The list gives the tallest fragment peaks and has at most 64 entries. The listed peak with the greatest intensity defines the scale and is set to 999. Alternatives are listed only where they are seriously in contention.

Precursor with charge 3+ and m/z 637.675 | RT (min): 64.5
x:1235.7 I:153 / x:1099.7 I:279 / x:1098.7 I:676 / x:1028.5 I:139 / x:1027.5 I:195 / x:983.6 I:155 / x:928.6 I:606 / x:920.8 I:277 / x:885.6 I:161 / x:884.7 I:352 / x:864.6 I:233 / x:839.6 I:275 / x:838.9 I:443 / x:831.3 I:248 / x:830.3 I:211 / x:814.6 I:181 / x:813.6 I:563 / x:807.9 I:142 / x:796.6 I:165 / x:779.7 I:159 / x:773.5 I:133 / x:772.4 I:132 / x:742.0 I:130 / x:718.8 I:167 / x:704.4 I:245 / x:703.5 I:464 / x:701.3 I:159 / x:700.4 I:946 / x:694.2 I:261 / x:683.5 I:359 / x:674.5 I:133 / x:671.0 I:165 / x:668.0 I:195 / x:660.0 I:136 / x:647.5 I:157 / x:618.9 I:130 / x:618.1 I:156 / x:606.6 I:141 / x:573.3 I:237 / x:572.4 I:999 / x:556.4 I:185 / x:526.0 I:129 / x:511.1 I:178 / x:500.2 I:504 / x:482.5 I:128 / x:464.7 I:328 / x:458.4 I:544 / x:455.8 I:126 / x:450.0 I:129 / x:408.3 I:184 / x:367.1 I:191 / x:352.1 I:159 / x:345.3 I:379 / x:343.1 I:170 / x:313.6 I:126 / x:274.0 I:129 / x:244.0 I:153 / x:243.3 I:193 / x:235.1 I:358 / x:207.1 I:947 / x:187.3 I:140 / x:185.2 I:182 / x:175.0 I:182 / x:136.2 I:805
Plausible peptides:
1. AYDQVVHDVALQNLAVR (99%)
Mods: none
Share of listed intensity explained: 61%
Backbone bonds with an ion: 12 of 16
From protein: 1-deoxy-D-xylulose-5-phosphate synthase (dxs, A0A2N9ATQ0)
Residues: 414-430
Protein's organism: Methylorubrum extorquens
Interpreted peaks: 345.3 [y3 +AVR] | 458.4 [y4 +L] | 572.4 [y5 +N] | 700.4 [y6 +Q] | 813.6 [y7 +L] | 884.7 [y8 +A] | 983.6 [y9 +V] | 1098.7 [y10 +D] | 1235.7 [y11 +H] | 668.0 [y12 2+ +V] | 838.9 [y15 2+ +DQV] | 920.8 [y16 2+ +Y] | 235.1 [b2 +AY] | 928.6 [b8] | 464.7 [b8 2+] | 1027.5 [b9 +V] | 606.6 [b11 2+ +AL] | 683.5 [y6-NH3] | 455.8 [b8-H2O 2+] | 207.1 [a2] | 136.2 [Y immonium] | 573.3 [y5 isotope] | 701.3 [y6 isotope] | 814.6 [y7 isotope] | 885.6 [y8 isotope] | 1028.5 [b9 isotope] | 1099.7 [y10 isotope]

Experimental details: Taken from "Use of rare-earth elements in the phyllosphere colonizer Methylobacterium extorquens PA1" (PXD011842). Organism of origin: Methylorubrum extorquens PA1. Sample conditions: strain: PA1; material: bacterial cells. Proteins were subjected to digestion with trypsin. Run on Orbitrap Fusion, fragmented with HCD. MS2 resolution: low (0.5 m/z tolerance).